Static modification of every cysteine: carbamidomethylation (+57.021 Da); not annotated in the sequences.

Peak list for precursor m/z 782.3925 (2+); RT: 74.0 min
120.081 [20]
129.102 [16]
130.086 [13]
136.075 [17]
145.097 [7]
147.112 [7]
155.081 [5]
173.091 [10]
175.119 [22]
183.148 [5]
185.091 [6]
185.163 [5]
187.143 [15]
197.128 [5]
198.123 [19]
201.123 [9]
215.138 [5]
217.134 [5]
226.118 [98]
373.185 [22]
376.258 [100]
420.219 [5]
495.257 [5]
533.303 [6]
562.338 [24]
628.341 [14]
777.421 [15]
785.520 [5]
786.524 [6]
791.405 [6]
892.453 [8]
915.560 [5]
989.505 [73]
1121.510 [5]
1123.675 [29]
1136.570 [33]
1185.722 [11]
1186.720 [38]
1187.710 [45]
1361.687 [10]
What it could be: {"TTPQFPDMILSASR": "high"}
PTMs: none
Protein: Small ribosomal subunit protein RACK1 (Rack1, P68040)
Neutral mass: 1562.770 Da
Residues whose order the peaks leave open: P3-Q4, M8-I9, S11-S13
Fragment ions:
imm. F: 120.081
y1: 175.119
b2-H2O: 185.091
internal-PQF: 373.185
y4: 420.219
y9++: 495.257
y5: 533.303
y7: 777.421
y8: 892.453
y9: 989.505
y10: 1136.570
y12: 1361.687

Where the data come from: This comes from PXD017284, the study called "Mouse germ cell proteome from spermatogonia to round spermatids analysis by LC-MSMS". Sample source (organism): Mus musculus. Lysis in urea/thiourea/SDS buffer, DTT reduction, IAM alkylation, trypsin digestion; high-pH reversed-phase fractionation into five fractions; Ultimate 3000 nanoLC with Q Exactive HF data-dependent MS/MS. Recorded for this sample: material: male germ cells; fraction: fraction 4. Proteins were subjected to digestion with trypsin. For these measurements the instrument was Q Exactive HF and fragmentation was done by HCD.